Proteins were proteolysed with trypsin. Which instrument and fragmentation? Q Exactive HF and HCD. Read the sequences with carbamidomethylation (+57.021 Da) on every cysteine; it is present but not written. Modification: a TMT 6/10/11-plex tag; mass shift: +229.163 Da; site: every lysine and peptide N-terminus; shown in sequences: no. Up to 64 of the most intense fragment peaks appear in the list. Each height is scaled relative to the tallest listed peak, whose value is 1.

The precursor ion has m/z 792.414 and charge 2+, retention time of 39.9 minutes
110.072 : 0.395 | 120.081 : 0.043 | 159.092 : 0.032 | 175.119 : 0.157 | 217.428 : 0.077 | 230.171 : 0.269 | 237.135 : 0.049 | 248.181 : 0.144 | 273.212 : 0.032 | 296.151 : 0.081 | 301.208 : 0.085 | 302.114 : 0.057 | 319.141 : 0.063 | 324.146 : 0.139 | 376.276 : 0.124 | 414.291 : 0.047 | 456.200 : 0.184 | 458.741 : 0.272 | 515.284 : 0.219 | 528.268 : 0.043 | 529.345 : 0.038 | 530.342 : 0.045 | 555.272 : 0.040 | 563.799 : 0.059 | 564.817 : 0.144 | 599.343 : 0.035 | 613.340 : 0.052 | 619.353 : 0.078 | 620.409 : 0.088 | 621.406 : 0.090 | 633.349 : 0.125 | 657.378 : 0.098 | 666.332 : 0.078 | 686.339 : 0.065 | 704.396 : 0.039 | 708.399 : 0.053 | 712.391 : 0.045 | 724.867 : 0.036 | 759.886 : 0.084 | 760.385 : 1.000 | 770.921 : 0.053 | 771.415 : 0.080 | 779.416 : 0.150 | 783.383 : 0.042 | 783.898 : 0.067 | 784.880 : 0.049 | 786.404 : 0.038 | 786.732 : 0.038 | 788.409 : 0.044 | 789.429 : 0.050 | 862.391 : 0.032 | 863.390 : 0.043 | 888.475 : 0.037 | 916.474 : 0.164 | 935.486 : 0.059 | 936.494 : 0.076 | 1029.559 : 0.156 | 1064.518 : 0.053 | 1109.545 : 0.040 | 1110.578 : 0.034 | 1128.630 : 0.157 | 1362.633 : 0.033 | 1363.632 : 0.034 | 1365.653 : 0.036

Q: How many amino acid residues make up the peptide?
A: Length: 11 residues.

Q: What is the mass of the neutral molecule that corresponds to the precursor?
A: The value is 1582.813 Da, the product of (m/z − 1.00728) and 2.

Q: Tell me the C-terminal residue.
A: Asparagine (N).

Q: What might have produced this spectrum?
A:
* YSGELHLVHWN	confident

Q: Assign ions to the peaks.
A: 110.072 is immonium H | 458.741 is b6^2 | 230.171 is tag ion | 515.284 is b7^2 | 456.200 is y3 | 916.474 is b6 | 1128.630 is b8 | 1029.559 is b7 | 779.416 is b5 | 564.817 is b8^2 | 633.349 is b9^2 | 666.332 is b4 | 783.898 is p-NH3^2 | 319.141 is y2 | 302.114 is y2-NH3 | 555.272 is y4 | 888.475 is a6 | 159.092 is immonium W

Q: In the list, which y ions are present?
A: y2, y3 and y4.

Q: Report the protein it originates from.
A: Carbonic anhydrase 1 (Ca1, B0BNN3), residues 115 to 125.

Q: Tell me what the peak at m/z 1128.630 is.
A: The identity of the m/z 1128.630 peak is b8: the first 8 residues (YSGELHLV), charge 1+.